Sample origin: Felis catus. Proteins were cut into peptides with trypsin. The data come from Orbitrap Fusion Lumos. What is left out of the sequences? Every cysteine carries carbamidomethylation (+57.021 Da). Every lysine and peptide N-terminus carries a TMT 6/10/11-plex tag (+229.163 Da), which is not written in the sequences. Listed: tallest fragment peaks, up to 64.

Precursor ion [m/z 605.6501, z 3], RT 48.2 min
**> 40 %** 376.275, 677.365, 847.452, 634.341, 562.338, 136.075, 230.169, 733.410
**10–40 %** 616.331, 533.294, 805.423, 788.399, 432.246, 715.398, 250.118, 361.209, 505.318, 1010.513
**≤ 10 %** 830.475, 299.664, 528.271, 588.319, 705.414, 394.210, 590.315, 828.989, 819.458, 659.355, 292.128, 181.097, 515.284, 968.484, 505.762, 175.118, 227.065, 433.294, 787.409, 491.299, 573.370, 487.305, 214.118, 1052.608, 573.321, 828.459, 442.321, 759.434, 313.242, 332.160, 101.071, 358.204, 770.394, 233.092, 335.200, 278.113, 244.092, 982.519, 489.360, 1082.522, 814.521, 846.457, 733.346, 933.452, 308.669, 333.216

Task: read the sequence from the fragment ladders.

The neutral mass is 1813.928 Da for the 3+ precursor at m/z 605.6501.

The y ladder begins at 19.018 (water plus a proton) and is read from the C-terminus:
y1 376.275: +357.257 = K(+229.16)
y2 505.318: +129.043 = E
y3 562.338: +57.020 = G
y4 677.365: +115.027 = D
y5 805.423: +128.058 = Q
y6 968.484: +163.061 = Y
y7 1082.522: +114.038 = N
The last y ion falls 732.41 short of MH+, which corresponds to an unread stretch

From a start of one proton (1.007), the b ions read from the N-terminal end:
b1 361.209: +360.202 = M with the terminal +229.16
b2 432.246: +71.037 = A
b3 533.294: +101.048 = T
b4 634.341: +101.047 = T
b5 733.410: +99.069 = V
b6 847.452: +114.042 = N
b7 1010.513: +163.061 = Y

This spectrum was matched to MATTVNYQDGEK, which has a computed mass of 1813.929 Da.

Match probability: 0.99
Annotated peaks: 101.07 = Q immonium, 136.08 = Y immonium, 214.12 = int(VN), 230.17 = cleaved tag, 244.09 = int(QD), 250.12 = int(NY-CO), 278.11 = int(NY), 292.13 = int(YQ), 333.22 = a1, 361.21 = b1, 376.28 = y1, 394.21 = y5-H2O++, 432.25 = b2, 487.31 = y2-H2O, 505.32 = y2, 515.28 = b3-H2O, 533.29 = b3, 562.34 = y3, 616.33 = b4-H2O, 634.34 = b4, 659.36 = y4-H2O, 677.37 = y4, 705.41 = a5, 715.40 = b5-H2O, 733.41 = b5, 787.41 = y5-H2O, 788.40 = y5-NH3, 805.42 = y5, 819.46 = a6, 847.45 = b6, 968.48 = y6, 982.52 = a7, 1010.51 = b7, 1082.52 = y7